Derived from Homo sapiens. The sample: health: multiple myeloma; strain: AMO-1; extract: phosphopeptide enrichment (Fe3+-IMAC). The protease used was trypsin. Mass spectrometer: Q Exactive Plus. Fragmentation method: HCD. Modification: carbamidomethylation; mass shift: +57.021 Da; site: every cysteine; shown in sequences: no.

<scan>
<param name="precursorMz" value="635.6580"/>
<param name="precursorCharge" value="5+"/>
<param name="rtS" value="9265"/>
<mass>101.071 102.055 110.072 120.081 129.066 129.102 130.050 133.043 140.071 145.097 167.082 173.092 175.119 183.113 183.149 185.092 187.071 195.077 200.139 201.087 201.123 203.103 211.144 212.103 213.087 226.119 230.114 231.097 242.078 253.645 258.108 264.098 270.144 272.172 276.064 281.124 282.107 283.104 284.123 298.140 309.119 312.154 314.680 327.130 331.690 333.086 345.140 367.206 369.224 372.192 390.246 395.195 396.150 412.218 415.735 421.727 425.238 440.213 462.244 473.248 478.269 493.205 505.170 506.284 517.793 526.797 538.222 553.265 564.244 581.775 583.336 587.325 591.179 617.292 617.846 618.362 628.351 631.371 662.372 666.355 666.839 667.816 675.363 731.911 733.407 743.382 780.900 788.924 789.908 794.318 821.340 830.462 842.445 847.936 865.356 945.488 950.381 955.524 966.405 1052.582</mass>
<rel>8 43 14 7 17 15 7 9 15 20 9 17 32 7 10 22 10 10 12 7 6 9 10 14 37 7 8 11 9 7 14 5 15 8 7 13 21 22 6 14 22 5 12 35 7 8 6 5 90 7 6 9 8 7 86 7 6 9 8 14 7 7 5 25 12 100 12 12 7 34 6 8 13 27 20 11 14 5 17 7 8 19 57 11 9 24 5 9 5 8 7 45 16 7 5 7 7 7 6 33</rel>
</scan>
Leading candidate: AGEPNS(ph)PDAEEANS(ph)PDVTAGCDPAGVHPPR
Match probability: 98%
Mods: phosphorylation on S6 and phosphorylation on S14 | Chemical formula: C123H190N38O55P2S | Share of listed intensity explained: 42% | Bond coverage: 14 of 29 | Source protein: RNA cytosine C(5)-methyltransferase NSUN2 (NSUN2, Q08J23) | Protein positions: 738-767 | Observed mass: 3173.254 Da | Residues whose order the peaks leave open: A1-G2, P4-V17, G25-V26
Interpreted peaks:
369.22: y3
415.74: y8 2+
830.46: y8
102.06: E immonium
581.78: y11 2+
175.12: y1
617.29: y12 2+
506.28: y4
667.82: y13 2+
662.37: y6
129.07: b2
258.11: b3
473.25: y9 2+
110.07: H immonium
591.18: int(PNS(ph)PD)
553.27: y10 2+
538.22: b6-H3PO4
733.41: y7
133.04: C(cam) immonium
101.07: a2
462.24: int(PAGVH)
794.32: parent 4+
272.17: y2
333.09: int(GCD)
230.11: a3
821.34: b9-H3PO4
226.12: int(PAG)
950.38: b10-H3PO4
331.69: y6 2+
253.65: y4 2+
945.49: y9
284.12: int(GEP)
367.21: y7 2+
312.15: int(PDV)